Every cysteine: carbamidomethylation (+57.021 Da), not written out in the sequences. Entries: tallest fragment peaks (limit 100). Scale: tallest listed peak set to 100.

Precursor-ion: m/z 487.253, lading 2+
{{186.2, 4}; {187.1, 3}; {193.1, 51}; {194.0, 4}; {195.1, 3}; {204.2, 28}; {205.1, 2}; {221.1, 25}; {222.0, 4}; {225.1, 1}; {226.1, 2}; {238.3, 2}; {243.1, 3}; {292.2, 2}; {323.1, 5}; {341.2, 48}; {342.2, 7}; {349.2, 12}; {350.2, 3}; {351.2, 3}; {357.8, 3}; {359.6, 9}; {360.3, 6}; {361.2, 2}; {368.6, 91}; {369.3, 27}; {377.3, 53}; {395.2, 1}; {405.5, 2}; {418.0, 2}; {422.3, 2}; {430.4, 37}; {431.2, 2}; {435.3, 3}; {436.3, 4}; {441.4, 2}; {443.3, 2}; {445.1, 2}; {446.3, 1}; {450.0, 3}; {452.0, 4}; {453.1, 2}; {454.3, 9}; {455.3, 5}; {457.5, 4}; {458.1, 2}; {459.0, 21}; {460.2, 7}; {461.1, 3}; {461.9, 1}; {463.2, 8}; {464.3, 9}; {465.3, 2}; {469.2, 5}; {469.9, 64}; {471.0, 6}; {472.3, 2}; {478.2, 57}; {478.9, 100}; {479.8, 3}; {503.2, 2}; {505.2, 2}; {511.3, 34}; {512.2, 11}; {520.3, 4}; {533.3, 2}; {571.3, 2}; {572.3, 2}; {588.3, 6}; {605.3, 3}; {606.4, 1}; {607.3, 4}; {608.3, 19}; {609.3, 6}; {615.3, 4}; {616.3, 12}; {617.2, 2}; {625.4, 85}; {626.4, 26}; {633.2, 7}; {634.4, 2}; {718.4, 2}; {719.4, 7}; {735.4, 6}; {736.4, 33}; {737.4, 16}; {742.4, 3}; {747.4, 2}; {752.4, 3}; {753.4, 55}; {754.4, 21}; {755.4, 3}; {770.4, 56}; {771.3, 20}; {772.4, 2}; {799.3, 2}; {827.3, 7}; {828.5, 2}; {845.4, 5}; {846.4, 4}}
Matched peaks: 625.4 y6, 478.2 precursor-H2O++, 770.4 b7, 753.4 y7, 377.3 y7++, 193.1 a2, 341.2 y3, 511.3 y5, 204.2 y2, 626.4 y6 13C, 221.1 b2, 754.4 y7 13C, 459.0 y8++, 771.3 b7 13C, 608.3 y6-NH3, 349.2 b3, 616.3 b6-NH3, 512.2 y5 13C, 454.3 y4, 463.2 b4, 827.3 b8, 633.2 b6, 609.3 y6-NH3 13C, 520.3 b5, 615.3 b6-H2O, 350.2 b3 13C, 752.4 b7-H2O, 617.2 b6-NH3 13C, 445.1 b4-H2O, 828.5 b8 13C, 634.4 b6 13C
Rank 1: GYQNGIHGK [99%]
Modifications: none | Chemical formula: C42H64N14O13 | Monoisotopic mass: 972.4777 Da | Matched intensity: 55% | Cleavages seen: 8 of 8 | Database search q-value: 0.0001

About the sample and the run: The sample: organism: Azotobacter chroococcum; strain: NCIMB 8003; material: cells. Enzyme: trypsin. Peptides were fragmented with CID and the spectra were recorded on Orbitrap Fusion. Fragment m/z values are accurate only to about 0.5.